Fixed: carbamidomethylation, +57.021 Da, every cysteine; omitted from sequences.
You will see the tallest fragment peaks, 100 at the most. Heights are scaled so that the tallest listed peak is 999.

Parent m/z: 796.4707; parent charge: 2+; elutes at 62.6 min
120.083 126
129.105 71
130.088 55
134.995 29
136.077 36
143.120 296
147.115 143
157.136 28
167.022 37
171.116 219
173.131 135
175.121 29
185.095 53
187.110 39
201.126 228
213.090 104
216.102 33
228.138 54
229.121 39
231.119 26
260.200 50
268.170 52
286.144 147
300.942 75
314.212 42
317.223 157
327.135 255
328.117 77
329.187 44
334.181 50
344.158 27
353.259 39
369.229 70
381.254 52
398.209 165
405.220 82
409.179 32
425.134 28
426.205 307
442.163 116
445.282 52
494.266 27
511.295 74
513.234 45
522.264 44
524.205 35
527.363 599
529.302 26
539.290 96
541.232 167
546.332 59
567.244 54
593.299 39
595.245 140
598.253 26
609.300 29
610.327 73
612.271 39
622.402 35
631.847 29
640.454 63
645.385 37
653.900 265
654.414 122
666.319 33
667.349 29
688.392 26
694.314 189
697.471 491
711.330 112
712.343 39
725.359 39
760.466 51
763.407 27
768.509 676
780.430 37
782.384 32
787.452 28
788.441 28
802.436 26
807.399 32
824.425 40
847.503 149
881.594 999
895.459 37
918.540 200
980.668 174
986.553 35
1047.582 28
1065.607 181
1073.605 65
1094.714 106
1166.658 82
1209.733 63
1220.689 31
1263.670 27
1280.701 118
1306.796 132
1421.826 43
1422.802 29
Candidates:
#1 GIDPDNVLAGLPIGIK (confident)
Mods: none
Chemical formula: C72H122N18O22
Intensity explained: 63%
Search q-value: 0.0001
Precursor neutral mass: 1590.927 Da
Assigned peaks: 881.594 is y9+ | 768.509 is y8+ | 527.363 is y5+ | 697.471 is y7+ | 426.205 is int(PDNV) | 143.120 is a2+ | 653.900 is y13++ | 327.135 is int(PDN) | 171.116 is b2+ | 694.314 is b7-NH3+ | 980.668 is y10+ | 317.223 is y3+ | 286.144 is b3+ | 147.115 is y1+ | 595.245 is b6-NH3+ | 1306.796 is y13+ | 442.163 is int(DPDN) | 1094.714 is y11+ | 213.090 is int(DP) | 539.290 is int(PDNVL) | 328.117 is int(DPD) | 610.327 is int(PDNVLA) | 129.105 is y1-H2O+ | 640.454 is y6+ | 1209.733 is y12+ | 130.088 is y1-NH3+ | 185.095 is int(DP-CO) | 268.170 is int(GLP) | 381.254 is int(GLPI) | 260.200 is y2+ | 1421.826 is y14+ | 824.425 is b8+ | 612.271 is b6+ | 229.121 is int(ID) | 895.459 is b9+ | 645.385 is y13-NH3++ | 807.399 is b8-NH3+
Probably mixed in: SLLNTFASTLTGQIK, 2+, precursor 797.46. Ions: 201.126 is b2+ | 314.212 is b3+ | 445.282 is y4+ | 529.302 is b5+ | 546.332 is y5+ | 760.466 is y7+ | 847.503 is y8+ | 918.540 is y9+ | 1065.607 is y10+ | 1166.658 is y11+ | 1280.701 is y12+

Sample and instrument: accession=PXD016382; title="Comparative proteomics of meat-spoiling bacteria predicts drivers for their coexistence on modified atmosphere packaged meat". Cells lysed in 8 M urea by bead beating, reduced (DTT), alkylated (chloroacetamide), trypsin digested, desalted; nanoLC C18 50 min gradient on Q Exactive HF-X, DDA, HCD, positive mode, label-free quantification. Conditions of this sample: material: bacterial cells; medium: meat simulation medium; time: exponential growth phase. Cleaved with trypsin. The measurements used Q Exactive HF-X as the mass spectrometer and HCD for fragmentation.